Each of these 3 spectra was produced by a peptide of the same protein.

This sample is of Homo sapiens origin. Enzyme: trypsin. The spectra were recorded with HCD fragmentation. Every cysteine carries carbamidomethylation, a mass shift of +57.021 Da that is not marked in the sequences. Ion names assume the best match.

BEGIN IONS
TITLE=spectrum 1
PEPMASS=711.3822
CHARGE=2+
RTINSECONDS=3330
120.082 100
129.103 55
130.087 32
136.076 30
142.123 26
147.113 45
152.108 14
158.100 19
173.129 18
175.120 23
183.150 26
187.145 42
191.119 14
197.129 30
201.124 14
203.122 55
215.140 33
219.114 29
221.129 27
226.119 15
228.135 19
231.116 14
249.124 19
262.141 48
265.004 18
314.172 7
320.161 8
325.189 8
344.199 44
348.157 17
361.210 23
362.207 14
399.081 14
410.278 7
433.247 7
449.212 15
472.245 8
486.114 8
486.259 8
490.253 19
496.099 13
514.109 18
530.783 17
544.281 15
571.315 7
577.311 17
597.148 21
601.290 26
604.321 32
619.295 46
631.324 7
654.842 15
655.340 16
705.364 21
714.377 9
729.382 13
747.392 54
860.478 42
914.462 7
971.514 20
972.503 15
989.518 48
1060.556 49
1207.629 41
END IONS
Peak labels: 147.113 [y(1)], 262.141 [y(2)], 361.210 [y(3)], 490.253 [y(4)], 619.295 [y(5)], 747.392 [y(6)], 860.478 [y(7)], 989.518 [y(8)], 1060.556 [y(9)], 530.783 [y(9)++], 1207.629 [y(10)], 604.321 [y(10)++], 654.842 [y(11)++], 215.140 [b(2)], 362.207 [b(3)], 433.247 [b(4)], 129.103 [y(1)-H2O], 130.087 [y(1)-NH3], 472.245 [y(4)-H2O], 601.290 [y(5)-H2O], 729.382 [y(6)-H2O], 971.514 [y(8)-H2O], 972.503 [y(8)-NH3], 486.259 [y(8)-H2O++], 197.129 [b(2)-H2O], 344.199 [b(3)-H2O], 544.281 [b(5)-H2O], 187.145 [a(2)], 191.119 [internal FA-CO], 219.114 [internal FA], 221.129 [internal TF-CO], 231.116 [internal TF-H2O], 249.124 [internal TF], 314.172 [internal AQ[+0.9840]L], 320.161 [internal TFA], 348.157 [internal FAQ[+0.9840]], 120.082 [immonium F], 655.340 [y(11)++ isotope]
Ranking:
#1 LTFAQ[+0.9840]LKEEVDK: 99%

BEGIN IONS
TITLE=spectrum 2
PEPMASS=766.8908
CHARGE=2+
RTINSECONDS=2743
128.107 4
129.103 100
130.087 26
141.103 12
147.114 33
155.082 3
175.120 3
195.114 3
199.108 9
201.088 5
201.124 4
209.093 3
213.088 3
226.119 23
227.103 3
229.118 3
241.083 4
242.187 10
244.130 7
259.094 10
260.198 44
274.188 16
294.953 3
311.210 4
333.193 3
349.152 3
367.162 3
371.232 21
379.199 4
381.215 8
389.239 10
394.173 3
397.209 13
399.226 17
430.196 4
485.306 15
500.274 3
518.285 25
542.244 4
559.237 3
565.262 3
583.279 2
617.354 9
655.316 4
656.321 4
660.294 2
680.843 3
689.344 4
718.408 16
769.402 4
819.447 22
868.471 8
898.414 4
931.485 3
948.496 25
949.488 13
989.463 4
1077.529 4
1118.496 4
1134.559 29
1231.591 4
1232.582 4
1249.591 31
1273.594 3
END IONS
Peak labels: 147.114 [y(1)], 260.198 [y(2)], 389.239 [y(3)], 518.285 [y(4)], 617.354 [y(5)], 718.408 [y(6)], 819.447 [y(7)], 948.496 [y(8)], 1077.529 [y(9)], 1134.559 [y(10)], 1249.591 [y(11)], 689.344 [y(12)++], 399.226 [b(3)], 1273.594 [b(11)], 129.103 [y(1)-H2O], 130.087 [y(1)-NH3], 242.187 [y(2)-H2O], 500.274 [y(4)-H2O], 1231.591 [y(11)-H2O], 381.215 [b(3)-H2O], 349.152 [b(6)-NH3++], 898.414 [b(8)-H2O], 128.107 [a(1)], 371.232 [a(3)], 201.124 [internal TV], 229.118 [internal VE], 241.083 [internal EE-H2O], 244.130 [internal KD], 259.094 [internal EE], 430.196 [internal KDGE]
Ranking:
#1 [+42.0106]-LKDGEETTVEEIK: 99%

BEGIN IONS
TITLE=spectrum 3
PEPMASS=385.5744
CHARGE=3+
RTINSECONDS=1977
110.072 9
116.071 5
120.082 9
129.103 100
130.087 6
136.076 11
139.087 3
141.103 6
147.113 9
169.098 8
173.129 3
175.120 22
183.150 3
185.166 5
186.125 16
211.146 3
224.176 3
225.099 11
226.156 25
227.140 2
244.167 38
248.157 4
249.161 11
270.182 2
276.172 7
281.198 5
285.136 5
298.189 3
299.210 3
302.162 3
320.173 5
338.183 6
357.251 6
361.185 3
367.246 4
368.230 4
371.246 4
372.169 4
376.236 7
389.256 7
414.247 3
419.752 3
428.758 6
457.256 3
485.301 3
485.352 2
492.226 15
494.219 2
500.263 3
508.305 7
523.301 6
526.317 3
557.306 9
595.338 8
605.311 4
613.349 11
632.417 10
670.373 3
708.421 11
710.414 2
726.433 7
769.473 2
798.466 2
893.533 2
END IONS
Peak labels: 147.113 [y(1)], 244.167 [y(2)], 357.251 [y(3)], 485.352 [y(4)], 632.417 [y(5)], 769.473 [y(6)], 428.758 [y(7)++], 485.301 [y(8)++], 186.125 [b(2)], 299.210 [b(3)], 523.301 [b(5)], 670.373 [b(6)], 798.466 [b(7)], 129.103 [y(1)-H2O], 130.087 [y(1)-NH3], 226.156 [y(2)-H2O], 227.140 [y(2)-NH3], 419.752 [y(7)-H2O++], 169.098 [b(2)-NH3], 281.198 [b(3)-H2O], 141.103 [b(3)-H2O++], 368.230 [b(4)-H2O], 893.533 [b(8)-H2O], 320.173 [internal ISH-H2O], 338.183 [internal ISH], 372.169 [internal SHF], 389.256 [internal FKI], 500.263 [internal SHFK], 526.317 [internal HFKI], 110.072 [immonium H], 120.082 [immonium F]
Ranking:
#1 GKISHFKIPK: 99%

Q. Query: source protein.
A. Medium-chain acyl-CoA ligase ACSF2, mitochondrial (ACSF2, Q96CM8).

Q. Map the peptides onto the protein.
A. LTFAQLKEEVDK (100-111), LKDGEETTVEEIK (558-570), GKISHFKIPK (575-584).

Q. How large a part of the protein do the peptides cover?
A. The protein has 615 residues and they cover 35 of them (6%).